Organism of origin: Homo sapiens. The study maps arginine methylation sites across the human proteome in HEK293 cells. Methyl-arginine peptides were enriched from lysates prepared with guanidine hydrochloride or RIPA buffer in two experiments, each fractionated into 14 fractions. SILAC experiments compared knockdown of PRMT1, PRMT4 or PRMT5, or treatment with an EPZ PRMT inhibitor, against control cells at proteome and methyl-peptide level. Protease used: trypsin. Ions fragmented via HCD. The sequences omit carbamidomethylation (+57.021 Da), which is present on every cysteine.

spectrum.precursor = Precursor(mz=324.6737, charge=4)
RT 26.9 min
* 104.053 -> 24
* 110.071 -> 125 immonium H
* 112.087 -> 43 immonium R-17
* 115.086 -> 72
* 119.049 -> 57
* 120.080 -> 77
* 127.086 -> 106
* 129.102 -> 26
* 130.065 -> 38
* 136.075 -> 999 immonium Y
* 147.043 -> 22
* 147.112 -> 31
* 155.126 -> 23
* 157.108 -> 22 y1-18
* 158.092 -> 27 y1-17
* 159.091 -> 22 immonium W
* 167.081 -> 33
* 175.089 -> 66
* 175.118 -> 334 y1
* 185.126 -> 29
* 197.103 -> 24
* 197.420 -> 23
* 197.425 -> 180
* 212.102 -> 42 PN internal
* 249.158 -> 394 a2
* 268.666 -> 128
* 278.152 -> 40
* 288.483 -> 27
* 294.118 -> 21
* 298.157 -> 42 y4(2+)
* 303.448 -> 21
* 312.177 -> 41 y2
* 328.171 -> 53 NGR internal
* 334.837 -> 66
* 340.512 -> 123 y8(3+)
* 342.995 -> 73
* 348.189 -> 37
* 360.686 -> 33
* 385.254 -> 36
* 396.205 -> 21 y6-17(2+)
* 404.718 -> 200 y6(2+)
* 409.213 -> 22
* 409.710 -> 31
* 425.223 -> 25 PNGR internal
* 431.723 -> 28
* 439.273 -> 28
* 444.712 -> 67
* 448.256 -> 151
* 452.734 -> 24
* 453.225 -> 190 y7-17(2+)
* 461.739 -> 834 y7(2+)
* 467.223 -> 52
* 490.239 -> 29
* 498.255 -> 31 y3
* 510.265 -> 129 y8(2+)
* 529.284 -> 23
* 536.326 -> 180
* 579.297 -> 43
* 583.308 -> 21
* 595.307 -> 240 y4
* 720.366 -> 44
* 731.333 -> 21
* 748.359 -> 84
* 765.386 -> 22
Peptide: YIPNGRPWHR (very high, 99%)
Modifications: none | Molecular formula: C60H86N20O13 | Calculated monoisotopic mass: 1294.6683 Da | Backbone bonds with an ion: 7 of 9 | Protein: RNA-binding motif, single-stranded-interacting protein 1 (RBMS1, P29558) | Position in protein: 237-246 | Organism: Homo sapiens | Neutral mass: 1294.666 Da | Order not fixed by the main ion series: Y1-I2, G5-R6